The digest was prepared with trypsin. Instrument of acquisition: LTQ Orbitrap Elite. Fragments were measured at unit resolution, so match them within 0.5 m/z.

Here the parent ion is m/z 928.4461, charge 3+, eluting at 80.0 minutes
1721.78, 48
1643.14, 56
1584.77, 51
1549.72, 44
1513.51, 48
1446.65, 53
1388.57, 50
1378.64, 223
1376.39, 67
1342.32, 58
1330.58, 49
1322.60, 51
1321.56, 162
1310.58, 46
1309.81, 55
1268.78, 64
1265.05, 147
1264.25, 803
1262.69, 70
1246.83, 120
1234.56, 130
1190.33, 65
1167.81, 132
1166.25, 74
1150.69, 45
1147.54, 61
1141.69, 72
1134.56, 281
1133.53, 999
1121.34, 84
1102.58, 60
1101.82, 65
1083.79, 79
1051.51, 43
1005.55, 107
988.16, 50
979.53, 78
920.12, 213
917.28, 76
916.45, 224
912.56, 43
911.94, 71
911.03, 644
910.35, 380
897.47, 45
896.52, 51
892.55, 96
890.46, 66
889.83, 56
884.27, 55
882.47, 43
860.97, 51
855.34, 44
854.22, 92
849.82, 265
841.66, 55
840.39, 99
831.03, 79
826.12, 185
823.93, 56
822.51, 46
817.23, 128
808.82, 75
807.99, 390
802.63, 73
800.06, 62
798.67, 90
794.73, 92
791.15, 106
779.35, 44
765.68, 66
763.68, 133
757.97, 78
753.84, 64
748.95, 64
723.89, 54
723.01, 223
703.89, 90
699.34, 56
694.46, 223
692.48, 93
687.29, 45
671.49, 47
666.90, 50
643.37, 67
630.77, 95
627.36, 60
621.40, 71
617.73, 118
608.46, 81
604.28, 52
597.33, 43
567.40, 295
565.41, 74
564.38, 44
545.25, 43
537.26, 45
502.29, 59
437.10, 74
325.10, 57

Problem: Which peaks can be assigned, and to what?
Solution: y7 = 892.55, y8 = 979.53, y10 = 1133.53, y10++ = 567.40, y11 = 1234.56, y11++ = 617.73, y12 = 1321.56, y13 = 1378.64, y14++ = 753.84, y16++ = 860.97, y24++ = 1264.25, b15 = 1549.72, b16++ = 826.12, y4-H2O = 545.25, b8-H2O = 779.35, b11-NH3 = 1147.54, b13-NH3 = 1388.57, b13-H2O++ = 694.46, b14-H2O++ = 723.01, b9-H2O or y17-H2O++ = 916.45, y10 13C = 1134.56, y12 13C = 1322.60

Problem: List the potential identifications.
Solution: QQPEVGASHETLQGSTPGSTVEETWK
Confidence: confident

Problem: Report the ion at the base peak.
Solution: Ion y10 is the peak at m/z 1133.53: the last 10 residues (PGSTVEETWK), charge 1+.

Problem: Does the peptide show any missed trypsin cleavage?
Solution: None present.